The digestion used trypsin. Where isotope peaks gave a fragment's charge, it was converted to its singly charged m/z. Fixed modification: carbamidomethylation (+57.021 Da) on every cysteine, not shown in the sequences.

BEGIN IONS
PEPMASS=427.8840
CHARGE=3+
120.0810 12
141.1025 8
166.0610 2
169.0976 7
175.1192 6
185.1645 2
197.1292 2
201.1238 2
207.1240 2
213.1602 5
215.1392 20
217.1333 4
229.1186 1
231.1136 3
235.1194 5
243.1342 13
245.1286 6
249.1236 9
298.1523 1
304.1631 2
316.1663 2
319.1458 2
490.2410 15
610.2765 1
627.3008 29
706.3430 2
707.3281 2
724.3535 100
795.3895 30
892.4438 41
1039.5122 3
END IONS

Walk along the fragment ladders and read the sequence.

The precursor, m/z 427.8840 with charge state 3+, has neutral mass 1280.630 Da.

Take water plus a proton (19.018) as the start and read the y series from the C-terminus:
y1 175.1192: +156.1014 = R
y2 304.1631: +129.0439 = E
y3 490.2410: +186.0779 = W
y4 627.3008: +137.0598 = H
y5 724.3535: +97.0527 = P
y6 795.3895: +71.0360 = A
y7 892.4438: +97.0543 = P
y8 1039.5122: +147.0684 = F
Between the last y ion and the whole peptide (MH+): 242.13 = possibly E + L/I, or K + N (order not shown)

Reading, N- to C-terminus: [242.13]FPAPHWER (unresolved stretches are given as masses).

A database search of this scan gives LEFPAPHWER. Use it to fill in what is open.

LE weighs 242.127, for the gap of 242.13.
Total: 1280.630 Da calculated, 1280.630 Da from the precursor.

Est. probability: 99%
Fragment matches:
120.0810	Imm-F
141.1025	int. PA-CO
169.0976	int. PA
175.1192	y1
207.1240	int. PH-CO
215.1392	a2
217.1333	int. FP-CO
235.1194	int. PH
243.1342	b2
245.1286	int. FP
298.1523	y7+++
304.1631	y2
316.1663	int. FPA
490.2410	y3
610.2765	y4-NH3
627.3008	y4
706.3430	y5-H2O
707.3281	y5-NH3
724.3535	y5
795.3895	y6
892.4438	y7
1039.5122	y8